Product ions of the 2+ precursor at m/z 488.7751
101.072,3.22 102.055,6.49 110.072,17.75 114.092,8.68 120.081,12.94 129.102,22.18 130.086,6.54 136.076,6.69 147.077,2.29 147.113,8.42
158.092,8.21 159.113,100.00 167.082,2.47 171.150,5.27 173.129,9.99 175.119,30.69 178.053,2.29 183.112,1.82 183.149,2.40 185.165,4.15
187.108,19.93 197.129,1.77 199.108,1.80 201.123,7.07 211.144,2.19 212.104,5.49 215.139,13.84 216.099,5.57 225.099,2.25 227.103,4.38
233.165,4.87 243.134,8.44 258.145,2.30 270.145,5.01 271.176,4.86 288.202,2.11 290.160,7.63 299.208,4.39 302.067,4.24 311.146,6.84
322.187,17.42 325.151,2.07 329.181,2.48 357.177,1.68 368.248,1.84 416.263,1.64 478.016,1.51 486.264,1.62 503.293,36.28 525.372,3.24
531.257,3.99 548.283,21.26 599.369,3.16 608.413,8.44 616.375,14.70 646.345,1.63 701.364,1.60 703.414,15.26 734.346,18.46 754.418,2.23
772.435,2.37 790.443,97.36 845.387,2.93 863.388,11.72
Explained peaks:
| m/z | ion |
|---|---|
| 101.072 | imm. Q |
| 158.092 | y1-NH3 |
| 159.113 | a2 |
| 173.129 | int(SI-CO) |
| 175.119 | y1 |
| 183.112 | int(SI-H2O) |
| 187.108 | b2 |
| 201.123 | int(SI) |
| 216.099 | int(SQ) |
| 271.176 | y2-NH3 |
| 288.202 | y2 |
| 329.181 | int(ISQ) |
| 416.263 | y3 |
| 486.264 | y4-NH3 |
| 503.293 | y4 |
| 616.375 | y5 |
| 703.414 | y6 |
| 772.435 | y7-H2O |
| 790.443 | y7 |
Matches:
- SVSSISQLR | 0.99
PTMs: none; Calculated monoisotopic mass: 975.5349 Da; Mass error: +0.8 ppm; Bond coverage: 7 of 8; Order taken from the database: S1-V2

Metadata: Digestion: trypsin. Instrument of acquisition: Q Exactive HF.